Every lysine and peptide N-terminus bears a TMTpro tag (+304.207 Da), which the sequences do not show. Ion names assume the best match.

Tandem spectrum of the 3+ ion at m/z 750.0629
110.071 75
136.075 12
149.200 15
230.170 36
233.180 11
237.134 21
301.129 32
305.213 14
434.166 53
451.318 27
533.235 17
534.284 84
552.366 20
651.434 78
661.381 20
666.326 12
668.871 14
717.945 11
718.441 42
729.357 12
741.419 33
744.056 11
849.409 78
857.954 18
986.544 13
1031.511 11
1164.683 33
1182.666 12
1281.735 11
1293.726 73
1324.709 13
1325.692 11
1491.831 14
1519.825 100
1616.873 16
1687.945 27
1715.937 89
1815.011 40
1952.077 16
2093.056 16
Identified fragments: 110.071 = immonium H, 136.075 = immonium Y, 237.134 = internal VH, 301.129 = internal HY, 305.213 = intact tag, 434.166 = y3, 533.235 = y4, 534.284 = b3, 729.357 = y6, 744.056 = parent-H2O^3, 857.954 = y12^2, 986.544 = internal PTKEPE, 1164.683 = b6, 1293.726 = b7, 1491.831 = a9, 1519.825 = b9, 1616.873 = b10, 1687.945 = a11, 1715.937 = b11, 1815.011 = b12, 1952.077 = b13
Plausible peptides: {"GGDPTKEPEPVVHYD": 0.99}
Mods: only the fixed ones | Formula: C88[13C]14H156N20[15N]4O32 | Calculated monoisotopic mass: 2247.1669 Da | Precursor mass error: +0.0 ppm | Share of listed intensity explained: 62% | Backbone bonds with an ion: 8 of 14 | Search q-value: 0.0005 | Observed mass: 2247.167 Da | Termini: one end was not made by the enzyme

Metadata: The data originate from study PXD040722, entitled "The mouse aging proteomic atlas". Species: Mus musculus. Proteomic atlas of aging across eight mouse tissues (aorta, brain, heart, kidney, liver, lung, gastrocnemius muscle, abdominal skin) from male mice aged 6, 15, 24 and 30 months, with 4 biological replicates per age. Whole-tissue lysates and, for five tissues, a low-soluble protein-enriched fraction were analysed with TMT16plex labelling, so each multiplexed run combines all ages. Conditions of this sample: strain: C57BL/6J; genotype: wild type; mixed in run: ages 6, 15, 24 and 30 months. The digesting enzyme was trypsin. Mass spectrometer: Orbitrap Fusion Lumos.